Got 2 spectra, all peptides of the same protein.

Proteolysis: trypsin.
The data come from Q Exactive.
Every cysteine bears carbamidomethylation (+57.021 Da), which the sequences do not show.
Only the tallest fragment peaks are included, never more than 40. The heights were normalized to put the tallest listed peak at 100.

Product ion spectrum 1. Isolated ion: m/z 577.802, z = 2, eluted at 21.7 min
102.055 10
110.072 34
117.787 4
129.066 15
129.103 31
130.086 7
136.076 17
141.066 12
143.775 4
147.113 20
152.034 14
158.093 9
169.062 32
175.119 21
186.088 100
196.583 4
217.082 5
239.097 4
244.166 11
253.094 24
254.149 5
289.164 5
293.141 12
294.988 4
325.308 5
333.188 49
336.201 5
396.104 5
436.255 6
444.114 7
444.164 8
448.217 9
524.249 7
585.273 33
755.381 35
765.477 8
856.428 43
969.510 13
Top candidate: GQLTGLHDTGR (prob. 0.99)
Fragment ions: 110.072 -> H immonium; 158.093 -> a2; 169.062 -> b2-NH3; 175.119 -> y1; 186.088 -> b2; 217.082 -> internal-DT; 253.094 -> internal-HD; 293.141 -> y5^2+; 333.188 -> y3; 448.217 -> y4; 585.273 -> y5; 755.381 -> y7; 856.428 -> y8; 969.510 -> y9

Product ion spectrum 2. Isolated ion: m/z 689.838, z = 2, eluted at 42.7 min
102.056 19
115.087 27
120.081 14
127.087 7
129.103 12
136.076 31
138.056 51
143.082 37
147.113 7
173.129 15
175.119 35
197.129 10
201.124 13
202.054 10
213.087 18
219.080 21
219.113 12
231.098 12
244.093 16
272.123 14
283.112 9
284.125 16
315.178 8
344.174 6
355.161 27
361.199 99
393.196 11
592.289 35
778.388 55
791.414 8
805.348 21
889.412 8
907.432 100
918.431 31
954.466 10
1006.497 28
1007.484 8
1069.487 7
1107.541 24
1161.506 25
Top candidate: AAETVESVAQSMR (prob. 0.99)
Fragment ions: 102.056 -> E immonium; 115.087 -> a2; 143.082 -> b2; 173.129 -> internal-TV-CO; 175.119 -> y1; 201.124 -> internal-TV; 213.087 -> internal-ET-H2O; 219.080 -> internal-SM; 231.098 -> internal-ET; 272.123 -> b3; 355.161 -> b4-H2O; 393.196 -> y3; 592.289 -> y5; 778.388 -> y7; 889.412 -> y8-H2O; 907.432 -> y8; 1006.497 -> y9; 1107.541 -> y10

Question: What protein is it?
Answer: Holliday junction branch migration complex subunit RuvA (ruvA, A0AA87NQF9, Treponema medium).

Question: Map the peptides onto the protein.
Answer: GQLTGLHDTGR (130-140), AAETVESVAQSMR (166-178).

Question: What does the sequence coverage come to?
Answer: Sequence coverage is 12% (24 of 202 residues).